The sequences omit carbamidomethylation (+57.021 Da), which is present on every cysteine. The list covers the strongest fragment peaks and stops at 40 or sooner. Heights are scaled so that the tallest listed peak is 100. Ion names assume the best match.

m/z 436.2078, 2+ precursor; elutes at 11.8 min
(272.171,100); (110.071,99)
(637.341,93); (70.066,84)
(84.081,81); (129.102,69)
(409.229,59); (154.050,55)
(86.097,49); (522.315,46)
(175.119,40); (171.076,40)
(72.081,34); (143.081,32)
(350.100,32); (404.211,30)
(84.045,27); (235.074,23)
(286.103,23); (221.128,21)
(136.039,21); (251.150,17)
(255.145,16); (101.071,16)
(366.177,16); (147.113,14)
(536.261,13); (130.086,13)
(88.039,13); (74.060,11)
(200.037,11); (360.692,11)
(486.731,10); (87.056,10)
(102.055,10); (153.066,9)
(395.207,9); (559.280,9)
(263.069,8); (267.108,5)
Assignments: {"175.12": "y1+", "272.17": "y2+", "409.23": "y3+", "522.32": "y4+", "637.34": "y5+", "235.07": "b2+", "350.10": "b3+", "255.15": "y2-NH3+", "171.08": "b2-CH4SO+", "286.10": "b3-CH4SO+", "404.21": "precursor-CH4SO++", "251.15": "internal-IH", "263.07": "internal-M(+15.99)D", "366.18": "internal-DIH", "70.07": "immonium P", "86.10": "immonium L/I", "88.04": "immonium D", "110.07": "immonium H"}
Putative peptide: SM(+15.99)DIHPR
Probability correct: 99%
Mods: oxidation on M2
Chemical formula: C35H58N12O12S
Mass error: -0.8 ppm
Backbone bonds with an ion: 5 of 6
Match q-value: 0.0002
Stretches of unproven order: S1-M2

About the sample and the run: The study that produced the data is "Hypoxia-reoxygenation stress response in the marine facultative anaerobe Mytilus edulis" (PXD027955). The specimen is from Mytilus edulis. The digestion used trypsin. Tandem mass spectra were obtained on Q Exactive.